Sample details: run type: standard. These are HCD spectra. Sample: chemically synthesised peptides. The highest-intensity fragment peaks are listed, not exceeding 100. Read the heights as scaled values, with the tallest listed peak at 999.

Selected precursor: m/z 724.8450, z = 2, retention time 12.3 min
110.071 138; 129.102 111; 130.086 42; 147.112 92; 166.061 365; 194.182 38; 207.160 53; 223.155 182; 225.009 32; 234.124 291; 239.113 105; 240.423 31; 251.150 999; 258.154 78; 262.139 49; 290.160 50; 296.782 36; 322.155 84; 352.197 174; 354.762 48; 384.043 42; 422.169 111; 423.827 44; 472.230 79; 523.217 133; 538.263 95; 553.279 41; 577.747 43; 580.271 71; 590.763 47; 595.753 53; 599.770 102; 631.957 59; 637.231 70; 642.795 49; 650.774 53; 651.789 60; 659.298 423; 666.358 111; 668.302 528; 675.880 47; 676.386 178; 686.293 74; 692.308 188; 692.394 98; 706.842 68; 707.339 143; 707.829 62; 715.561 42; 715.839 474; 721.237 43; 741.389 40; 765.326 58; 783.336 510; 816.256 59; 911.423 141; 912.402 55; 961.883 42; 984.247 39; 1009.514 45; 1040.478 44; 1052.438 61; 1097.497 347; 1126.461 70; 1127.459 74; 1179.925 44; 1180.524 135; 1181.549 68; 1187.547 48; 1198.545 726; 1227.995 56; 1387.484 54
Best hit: IHTGEKPYTC(cam)DK
Assignment confidence: confident
Modified residues: carbamidomethylation on C10
Error: -0.8 ppm
Matched intensity: 67%
Backbone bonds with an ion: 11 of 11
Assignments:
Imm-H	110.07
y1-H2O	129.10
y1-NH3	130.09
y1	147.11
a2	223.16
int HT	239.11
b2	251.15
y2	262.14
b3	352.20
y3	422.17
y4	523.22
b5	538.26
y10-H2O++	590.76
y10++	599.77
int PYTC(cam)D	637.23
b11-H2O++	642.80
b11++	651.79
y11-H2O++	659.30
b6	666.36
y11++	668.30
y5	686.29
precursor-H2O++	715.84
y6-H2O	765.33
y6	783.34
y7	911.42
b9-H2O	1009.51
y8	1040.48
y9	1097.50
y10-H2O	1180.52
b10	1187.55
y10	1198.55